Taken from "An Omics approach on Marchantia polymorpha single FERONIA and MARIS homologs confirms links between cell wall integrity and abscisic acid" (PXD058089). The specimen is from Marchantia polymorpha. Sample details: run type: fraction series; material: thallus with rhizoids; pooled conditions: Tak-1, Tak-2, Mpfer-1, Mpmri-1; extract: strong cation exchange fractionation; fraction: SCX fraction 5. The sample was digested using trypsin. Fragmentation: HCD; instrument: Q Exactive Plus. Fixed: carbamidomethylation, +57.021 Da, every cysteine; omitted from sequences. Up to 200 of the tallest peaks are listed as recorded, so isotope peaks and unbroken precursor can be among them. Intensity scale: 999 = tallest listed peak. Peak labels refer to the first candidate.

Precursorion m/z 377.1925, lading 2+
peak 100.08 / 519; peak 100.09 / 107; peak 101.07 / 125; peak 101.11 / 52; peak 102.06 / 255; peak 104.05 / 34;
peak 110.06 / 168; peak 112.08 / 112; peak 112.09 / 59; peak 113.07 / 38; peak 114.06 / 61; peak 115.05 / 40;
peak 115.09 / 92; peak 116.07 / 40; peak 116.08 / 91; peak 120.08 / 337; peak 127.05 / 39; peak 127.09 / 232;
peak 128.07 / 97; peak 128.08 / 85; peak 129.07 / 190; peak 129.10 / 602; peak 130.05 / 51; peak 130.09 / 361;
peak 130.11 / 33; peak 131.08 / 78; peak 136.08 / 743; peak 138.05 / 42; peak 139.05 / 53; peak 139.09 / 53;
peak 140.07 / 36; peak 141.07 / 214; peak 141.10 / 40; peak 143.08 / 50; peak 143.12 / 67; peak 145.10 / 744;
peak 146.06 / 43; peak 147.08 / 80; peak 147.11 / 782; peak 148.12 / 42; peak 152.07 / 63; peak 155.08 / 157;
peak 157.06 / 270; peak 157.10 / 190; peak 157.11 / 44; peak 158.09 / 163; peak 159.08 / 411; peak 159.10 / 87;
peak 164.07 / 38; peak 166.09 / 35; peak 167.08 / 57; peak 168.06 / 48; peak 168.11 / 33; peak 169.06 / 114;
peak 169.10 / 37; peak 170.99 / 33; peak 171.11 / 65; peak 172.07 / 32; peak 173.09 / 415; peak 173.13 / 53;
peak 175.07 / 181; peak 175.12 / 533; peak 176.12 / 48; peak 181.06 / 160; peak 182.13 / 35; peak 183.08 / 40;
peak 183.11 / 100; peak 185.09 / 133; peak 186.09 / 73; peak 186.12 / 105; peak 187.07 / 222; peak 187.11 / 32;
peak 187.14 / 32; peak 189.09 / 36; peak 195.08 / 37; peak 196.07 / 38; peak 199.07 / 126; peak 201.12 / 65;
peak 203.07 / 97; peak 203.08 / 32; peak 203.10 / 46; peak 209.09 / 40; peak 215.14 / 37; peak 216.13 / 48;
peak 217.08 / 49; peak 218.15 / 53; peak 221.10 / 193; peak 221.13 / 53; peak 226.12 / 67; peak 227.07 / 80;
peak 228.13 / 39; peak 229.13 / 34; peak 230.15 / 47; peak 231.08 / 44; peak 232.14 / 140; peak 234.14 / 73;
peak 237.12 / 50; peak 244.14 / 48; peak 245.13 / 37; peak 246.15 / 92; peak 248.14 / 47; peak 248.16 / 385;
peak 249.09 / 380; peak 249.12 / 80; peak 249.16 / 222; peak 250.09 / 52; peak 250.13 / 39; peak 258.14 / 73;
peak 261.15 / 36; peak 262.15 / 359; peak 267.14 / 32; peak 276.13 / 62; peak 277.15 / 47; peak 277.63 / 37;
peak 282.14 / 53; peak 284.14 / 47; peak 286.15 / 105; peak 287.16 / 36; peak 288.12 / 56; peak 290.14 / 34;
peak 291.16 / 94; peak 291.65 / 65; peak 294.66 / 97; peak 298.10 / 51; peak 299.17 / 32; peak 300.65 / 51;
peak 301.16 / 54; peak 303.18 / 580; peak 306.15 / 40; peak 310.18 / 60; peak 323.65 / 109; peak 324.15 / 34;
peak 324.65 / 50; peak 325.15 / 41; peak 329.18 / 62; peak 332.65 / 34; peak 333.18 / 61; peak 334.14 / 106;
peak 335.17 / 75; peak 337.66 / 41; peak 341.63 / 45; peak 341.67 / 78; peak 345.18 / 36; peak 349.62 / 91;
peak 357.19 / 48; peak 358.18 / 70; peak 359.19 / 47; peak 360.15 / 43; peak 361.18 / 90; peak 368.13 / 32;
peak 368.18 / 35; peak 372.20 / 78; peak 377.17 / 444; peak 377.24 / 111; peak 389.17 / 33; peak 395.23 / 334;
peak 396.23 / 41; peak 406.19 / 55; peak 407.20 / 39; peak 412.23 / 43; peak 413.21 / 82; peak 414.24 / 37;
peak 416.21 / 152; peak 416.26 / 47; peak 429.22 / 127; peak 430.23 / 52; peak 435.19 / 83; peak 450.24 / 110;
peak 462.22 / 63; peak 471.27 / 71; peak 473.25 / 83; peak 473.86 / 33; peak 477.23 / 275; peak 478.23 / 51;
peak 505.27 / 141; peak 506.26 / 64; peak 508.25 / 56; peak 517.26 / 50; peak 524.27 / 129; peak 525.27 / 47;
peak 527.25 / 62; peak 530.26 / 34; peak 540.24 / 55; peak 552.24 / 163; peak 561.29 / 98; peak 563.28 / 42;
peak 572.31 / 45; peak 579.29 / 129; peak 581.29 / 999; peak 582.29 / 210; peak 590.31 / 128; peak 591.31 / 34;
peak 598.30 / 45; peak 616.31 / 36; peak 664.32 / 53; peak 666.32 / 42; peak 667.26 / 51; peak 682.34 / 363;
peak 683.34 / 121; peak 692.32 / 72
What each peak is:
- y1, 147.11
- y2, 248.16
- y3, 395.23
- y4, 524.27
- y5, 581.29
- y6, 682.34
- y6++, 341.67
- b2, 173.09
- y1-H2O, 129.10
- y1-NH3, 130.09
- y2-H2O, 230.15
- y4-H2O, 506.26
- y5-H2O, 563.28
- y5-H2O++, 282.14
- y6-H2O, 664.32
- b2-H2O, 155.08
- a2, 145.10
- internal GEF, 334.14
- internal TGEF, 435.19
- immonium K, 101.11
- immonium E, 102.06
- immonium F, 120.08
- y1-H2O isotope, 130.11
- y1 isotope, 148.12
- y3 isotope, 396.23
- y5 isotope, 582.29
- y6 isotope, 683.34
Ranked matches: {"ATGEFTK": 0.99}
Modified residues: none | Error: -0.0 ppm | Share of listed intensity explained: 30% | Cleavages seen: 6 of 6 | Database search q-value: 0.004 | Protein match: Coatomer subunit beta (AXG93_369s1130, A0A176VSJ2) | Position in protein: 707-713 | Neutral mass: 752.370 Da | Order not fixed by the main ion series: none